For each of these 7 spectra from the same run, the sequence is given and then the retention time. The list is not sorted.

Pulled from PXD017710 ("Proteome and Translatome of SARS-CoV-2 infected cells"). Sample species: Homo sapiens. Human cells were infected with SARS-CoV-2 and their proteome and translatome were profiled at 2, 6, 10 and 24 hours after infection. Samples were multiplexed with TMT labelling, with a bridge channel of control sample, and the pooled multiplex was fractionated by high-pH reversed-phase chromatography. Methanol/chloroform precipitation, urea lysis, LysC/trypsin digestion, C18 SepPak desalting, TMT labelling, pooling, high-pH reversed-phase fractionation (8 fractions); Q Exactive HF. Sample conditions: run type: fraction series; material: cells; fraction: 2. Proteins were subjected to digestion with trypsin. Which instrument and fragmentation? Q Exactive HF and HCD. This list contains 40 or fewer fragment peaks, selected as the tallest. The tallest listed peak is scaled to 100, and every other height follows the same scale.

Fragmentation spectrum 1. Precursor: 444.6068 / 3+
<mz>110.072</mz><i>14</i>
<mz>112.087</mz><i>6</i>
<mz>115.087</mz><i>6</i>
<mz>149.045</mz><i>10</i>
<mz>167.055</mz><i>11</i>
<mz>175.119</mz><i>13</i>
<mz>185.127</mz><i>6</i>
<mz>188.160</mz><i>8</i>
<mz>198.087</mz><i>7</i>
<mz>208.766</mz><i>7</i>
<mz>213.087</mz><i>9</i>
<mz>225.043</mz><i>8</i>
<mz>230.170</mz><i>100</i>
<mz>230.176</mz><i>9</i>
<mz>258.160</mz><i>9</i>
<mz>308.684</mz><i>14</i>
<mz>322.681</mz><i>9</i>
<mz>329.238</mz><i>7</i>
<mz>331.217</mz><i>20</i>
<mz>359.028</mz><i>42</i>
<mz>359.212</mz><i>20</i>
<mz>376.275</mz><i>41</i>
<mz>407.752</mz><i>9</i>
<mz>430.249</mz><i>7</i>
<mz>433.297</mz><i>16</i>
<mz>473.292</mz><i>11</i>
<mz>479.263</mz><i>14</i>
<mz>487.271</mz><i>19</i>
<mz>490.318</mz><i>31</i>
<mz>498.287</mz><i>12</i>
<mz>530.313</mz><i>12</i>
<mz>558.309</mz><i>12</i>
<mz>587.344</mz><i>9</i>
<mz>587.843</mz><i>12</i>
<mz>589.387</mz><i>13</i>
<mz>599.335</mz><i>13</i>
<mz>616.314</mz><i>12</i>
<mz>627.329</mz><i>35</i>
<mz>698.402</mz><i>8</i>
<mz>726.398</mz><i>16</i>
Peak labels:
y1	376.275
y2	490.318
y3	589.387
b1	359.212
b2(2+)	258.160
b3(2+)	322.681
y2-NH3	473.292
b2-NH3	498.287
b3-NH3	627.329
b4-NH3	726.398
a1	331.217
immonium R-NH3	112.087
tag ion	230.170
Proposed sequence: [+229.1629]-EREVVNK[+229.1629] - 0.99
Eluted at 15.9 min

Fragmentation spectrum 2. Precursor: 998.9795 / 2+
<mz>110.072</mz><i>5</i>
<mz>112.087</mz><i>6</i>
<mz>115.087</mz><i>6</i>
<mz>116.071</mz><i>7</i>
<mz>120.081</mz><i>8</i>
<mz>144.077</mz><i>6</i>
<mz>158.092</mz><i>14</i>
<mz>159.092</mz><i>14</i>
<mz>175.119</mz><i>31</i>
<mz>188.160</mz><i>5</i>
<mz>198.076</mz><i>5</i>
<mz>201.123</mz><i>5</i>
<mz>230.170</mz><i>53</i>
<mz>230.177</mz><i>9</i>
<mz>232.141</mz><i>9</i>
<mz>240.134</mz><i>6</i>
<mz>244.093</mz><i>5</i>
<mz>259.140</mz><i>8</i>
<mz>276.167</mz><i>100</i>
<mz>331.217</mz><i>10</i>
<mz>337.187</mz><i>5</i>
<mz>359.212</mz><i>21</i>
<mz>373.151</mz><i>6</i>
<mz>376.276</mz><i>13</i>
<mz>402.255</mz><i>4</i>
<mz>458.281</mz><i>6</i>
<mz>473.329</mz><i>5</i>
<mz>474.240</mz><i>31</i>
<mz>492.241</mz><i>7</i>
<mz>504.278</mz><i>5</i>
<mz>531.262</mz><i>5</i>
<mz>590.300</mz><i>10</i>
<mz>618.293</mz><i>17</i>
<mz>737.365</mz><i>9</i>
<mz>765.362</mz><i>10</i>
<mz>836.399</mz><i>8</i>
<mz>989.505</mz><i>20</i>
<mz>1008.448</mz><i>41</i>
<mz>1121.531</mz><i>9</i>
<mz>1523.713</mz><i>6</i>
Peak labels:
y1	175.119
y2	276.167
y4	504.278
y8	989.505
y14	1523.713
b1	359.212
b2	474.240
b3	531.262
b4	618.293
b5	765.362
b6	836.399
b8	1008.448
b9	1121.531
y1-NH3	158.092
y2-NH3	259.140
a1	331.217
a4	590.300
a5	737.365
AGD internal	244.093
WGE internal	373.151
immonium R-NH3	112.087
immonium F	120.081
immonium W	159.092
tag ion	230.170
Proposed sequence: [+229.1629]-EDGSFAGDIWGEIDTR - 0.99
Eluted at 111.0 min

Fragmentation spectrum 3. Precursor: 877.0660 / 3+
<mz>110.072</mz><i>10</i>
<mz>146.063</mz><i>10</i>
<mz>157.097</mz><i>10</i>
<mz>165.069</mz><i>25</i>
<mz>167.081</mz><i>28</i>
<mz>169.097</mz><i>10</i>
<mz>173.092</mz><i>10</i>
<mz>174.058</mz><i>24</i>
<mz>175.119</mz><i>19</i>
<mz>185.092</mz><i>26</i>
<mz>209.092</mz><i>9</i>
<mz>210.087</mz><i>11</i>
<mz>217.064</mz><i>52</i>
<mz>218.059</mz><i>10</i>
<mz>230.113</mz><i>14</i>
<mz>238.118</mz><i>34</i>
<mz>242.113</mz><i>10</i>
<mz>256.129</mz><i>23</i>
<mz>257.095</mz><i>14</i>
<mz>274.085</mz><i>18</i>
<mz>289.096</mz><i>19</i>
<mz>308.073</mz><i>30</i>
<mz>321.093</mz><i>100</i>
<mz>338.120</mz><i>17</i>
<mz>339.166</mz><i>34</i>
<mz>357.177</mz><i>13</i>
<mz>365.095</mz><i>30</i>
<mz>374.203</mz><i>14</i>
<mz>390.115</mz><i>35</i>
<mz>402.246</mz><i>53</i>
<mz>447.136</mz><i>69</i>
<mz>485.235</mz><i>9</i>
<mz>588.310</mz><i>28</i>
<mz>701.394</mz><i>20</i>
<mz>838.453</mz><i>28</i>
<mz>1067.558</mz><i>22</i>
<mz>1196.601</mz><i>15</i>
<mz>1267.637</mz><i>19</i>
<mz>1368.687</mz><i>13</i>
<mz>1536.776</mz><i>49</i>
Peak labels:
y1	175.119
y3	402.246
y5	588.310
y6	701.394
y7	838.453
y9	1067.558
y10	1196.601
y11	1267.637
y12	1368.687
y14	1536.776
b1	174.058
b2	321.093
b2-CH4SO	257.095
a1	146.063
PS-CO internal	157.097
PS-H2O internal	167.081
AP internal	169.097
AT internal	173.092
PS internal	185.092
C[+57.0215]G internal	218.059
TQ internal	230.113
APS-H2O internal	238.118
APS internal	256.129
C[+57.0215]GA internal	289.096
M[+15.9949]C[+57.0215] internal	308.073
PSAT internal	357.177
M[+15.9949]C[+57.0215]G internal	365.095
PSATQ internal	485.235
immonium H	110.072
Proposed sequence: [+42.0106]-MM[+15.9949]C[+57.0215]GAPSATQPATAETQHIADQVR - 0.90; alternatively [+42.0106]-M[+15.9949]MC[+57.0215]GAPSATQPATAETQHIADQVR - 0.10
Too few site-determining ions to place the modification firmly.
Eluted at 65.0 min

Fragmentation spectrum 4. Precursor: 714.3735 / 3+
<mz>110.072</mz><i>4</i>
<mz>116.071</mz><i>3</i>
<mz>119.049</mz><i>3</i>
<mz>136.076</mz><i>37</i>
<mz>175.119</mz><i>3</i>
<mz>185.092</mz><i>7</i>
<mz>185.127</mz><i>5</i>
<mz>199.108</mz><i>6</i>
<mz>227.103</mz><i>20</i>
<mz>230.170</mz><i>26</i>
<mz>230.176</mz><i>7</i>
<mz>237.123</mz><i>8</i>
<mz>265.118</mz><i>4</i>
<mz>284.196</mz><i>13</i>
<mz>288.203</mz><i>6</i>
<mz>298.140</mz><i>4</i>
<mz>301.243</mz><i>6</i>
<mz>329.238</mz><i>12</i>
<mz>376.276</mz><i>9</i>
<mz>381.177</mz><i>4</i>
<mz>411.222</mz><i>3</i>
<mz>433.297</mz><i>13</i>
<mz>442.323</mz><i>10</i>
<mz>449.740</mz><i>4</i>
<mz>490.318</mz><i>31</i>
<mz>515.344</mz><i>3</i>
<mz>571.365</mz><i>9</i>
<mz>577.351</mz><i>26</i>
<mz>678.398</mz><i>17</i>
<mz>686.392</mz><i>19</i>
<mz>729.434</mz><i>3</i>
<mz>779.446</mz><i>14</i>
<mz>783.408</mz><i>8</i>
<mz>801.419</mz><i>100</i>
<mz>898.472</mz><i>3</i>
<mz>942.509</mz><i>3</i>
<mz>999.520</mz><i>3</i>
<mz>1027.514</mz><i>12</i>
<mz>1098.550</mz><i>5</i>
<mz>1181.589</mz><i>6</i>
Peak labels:
y1	376.276
y2	433.297
y3	490.318
y4	577.351
y5	678.398
y6	779.446
y7	942.509
b1	329.238
b2	442.323
b3	571.365
b4	686.392
b5	801.419
b6	898.472
b7	1027.514
b8	1098.550
b5-H2O	783.408
b9-H2O	1181.589
a1	301.243
a7	999.520
PE-CO internal	199.108
PE internal	227.103
TY-CO internal	237.123
TY internal	265.118
PEA internal	298.140
immonium Y	136.076
tag ion	230.170
Proposed sequence: [+229.1629]-VLEDDPEATYTTSGGK[+229.1629] - 0.99
Eluted at 66.9 min

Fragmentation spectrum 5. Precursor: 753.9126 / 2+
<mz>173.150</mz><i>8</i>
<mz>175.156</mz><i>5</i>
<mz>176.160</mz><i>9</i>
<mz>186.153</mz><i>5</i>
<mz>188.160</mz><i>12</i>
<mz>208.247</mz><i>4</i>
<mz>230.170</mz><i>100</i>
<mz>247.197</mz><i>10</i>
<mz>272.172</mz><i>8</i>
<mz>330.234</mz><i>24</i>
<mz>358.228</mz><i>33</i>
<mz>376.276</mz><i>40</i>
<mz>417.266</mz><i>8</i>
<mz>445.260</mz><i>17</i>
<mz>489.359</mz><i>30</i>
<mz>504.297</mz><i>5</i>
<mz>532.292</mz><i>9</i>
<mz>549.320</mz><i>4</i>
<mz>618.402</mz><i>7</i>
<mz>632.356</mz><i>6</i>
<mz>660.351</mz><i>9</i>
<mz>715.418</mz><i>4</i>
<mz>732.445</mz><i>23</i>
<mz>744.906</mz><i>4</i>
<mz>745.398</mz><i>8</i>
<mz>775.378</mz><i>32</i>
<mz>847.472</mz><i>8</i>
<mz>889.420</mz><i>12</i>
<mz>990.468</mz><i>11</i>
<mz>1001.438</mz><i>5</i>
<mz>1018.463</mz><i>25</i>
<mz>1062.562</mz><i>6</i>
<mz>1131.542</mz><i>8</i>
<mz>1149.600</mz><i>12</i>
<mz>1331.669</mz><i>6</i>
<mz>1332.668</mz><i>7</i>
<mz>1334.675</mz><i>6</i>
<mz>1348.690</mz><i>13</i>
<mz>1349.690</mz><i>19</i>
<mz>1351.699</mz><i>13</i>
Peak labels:
y1	376.276
y2	489.359
y3	618.402
y4	732.445
y5	847.472
y7	1062.562
y8	1149.600
b1	358.228
b2	445.260
b3	532.292
b4	660.351
b5	775.378
b6	889.420
b7	1018.463
b8	1131.542
y4-NH3	715.418
b7-NH3	1001.438
a1	330.234
a2	417.266
a3	504.297
a4	632.356
a7	990.468
precursor-H2O(2+)	744.906
precursor-NH3(2+)	745.398
tag ion	230.170
Proposed sequence: [+229.1629]-QSSQDNELK[+229.1629] - 0.99
Eluted at 20.1 min

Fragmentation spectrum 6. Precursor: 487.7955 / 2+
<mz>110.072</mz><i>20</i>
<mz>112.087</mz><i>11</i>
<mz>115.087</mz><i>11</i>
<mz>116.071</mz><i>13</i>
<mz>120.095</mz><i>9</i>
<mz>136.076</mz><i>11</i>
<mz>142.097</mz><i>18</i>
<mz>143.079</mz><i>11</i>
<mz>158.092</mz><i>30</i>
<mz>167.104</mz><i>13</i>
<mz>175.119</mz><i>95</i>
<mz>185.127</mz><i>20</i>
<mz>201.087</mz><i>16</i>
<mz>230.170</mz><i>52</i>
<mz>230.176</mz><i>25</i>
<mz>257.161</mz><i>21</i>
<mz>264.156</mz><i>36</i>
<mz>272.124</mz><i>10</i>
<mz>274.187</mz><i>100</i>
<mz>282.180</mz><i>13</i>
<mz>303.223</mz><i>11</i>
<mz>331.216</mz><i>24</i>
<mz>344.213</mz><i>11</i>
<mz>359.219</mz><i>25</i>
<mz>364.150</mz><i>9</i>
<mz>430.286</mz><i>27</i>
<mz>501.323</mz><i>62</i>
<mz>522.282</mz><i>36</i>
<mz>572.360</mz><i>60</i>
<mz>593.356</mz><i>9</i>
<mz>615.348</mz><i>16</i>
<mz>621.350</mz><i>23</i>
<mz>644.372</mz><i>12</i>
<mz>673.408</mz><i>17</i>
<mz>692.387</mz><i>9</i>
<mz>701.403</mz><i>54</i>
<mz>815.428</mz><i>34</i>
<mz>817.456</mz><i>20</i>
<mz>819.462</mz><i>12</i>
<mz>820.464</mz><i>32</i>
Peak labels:
y1	175.119
y2	274.187
y6	644.372
b1	331.216
b2	430.286
b3	501.323
b4	572.360
b5	701.403
y1-NH3	158.092
y2-NH3	257.161
a1	303.223
a5	673.408
AE internal	201.087
AAE internal	272.124
immonium R-NH3	112.087
tag ion	230.170
Proposed sequence: [+229.1629]-TVAAEVR - 0.99
Eluted at 18.4 min

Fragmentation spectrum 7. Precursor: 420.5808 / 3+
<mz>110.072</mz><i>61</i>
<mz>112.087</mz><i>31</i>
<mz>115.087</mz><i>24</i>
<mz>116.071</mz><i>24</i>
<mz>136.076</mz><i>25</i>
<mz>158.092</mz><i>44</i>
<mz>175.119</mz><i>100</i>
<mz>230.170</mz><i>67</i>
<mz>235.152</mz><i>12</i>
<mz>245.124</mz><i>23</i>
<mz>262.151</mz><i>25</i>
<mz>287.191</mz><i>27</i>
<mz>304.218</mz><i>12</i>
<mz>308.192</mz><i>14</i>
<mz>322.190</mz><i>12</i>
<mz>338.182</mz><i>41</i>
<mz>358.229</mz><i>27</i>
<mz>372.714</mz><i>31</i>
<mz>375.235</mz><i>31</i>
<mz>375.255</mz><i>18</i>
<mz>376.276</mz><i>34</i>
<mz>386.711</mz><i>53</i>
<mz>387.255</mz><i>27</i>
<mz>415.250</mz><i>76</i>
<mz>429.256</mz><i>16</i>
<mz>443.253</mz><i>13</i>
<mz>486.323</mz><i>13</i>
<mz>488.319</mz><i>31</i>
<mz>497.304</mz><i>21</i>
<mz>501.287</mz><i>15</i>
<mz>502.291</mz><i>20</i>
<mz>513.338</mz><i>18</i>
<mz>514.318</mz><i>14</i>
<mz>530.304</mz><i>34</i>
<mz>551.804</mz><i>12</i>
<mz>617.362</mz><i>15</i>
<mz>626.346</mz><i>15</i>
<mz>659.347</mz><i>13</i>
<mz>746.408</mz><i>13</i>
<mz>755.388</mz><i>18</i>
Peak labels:
y1	175.119
y2	262.151
y3	375.235
y4	488.319
y5	617.362
y6	746.408
b1	358.229
b3(2+)	322.190
b4(2+)	386.711
b5(2+)	443.253
y1-NH3	158.092
y2-NH3	245.124
b2-NH3	497.304
b3-NH3	626.346
b4-NH3	755.388
immonium R-NH3	112.087
tag ion	230.170
Proposed sequence: [+229.1629]-QREELLSR - 0.99
Eluted at 15.8 min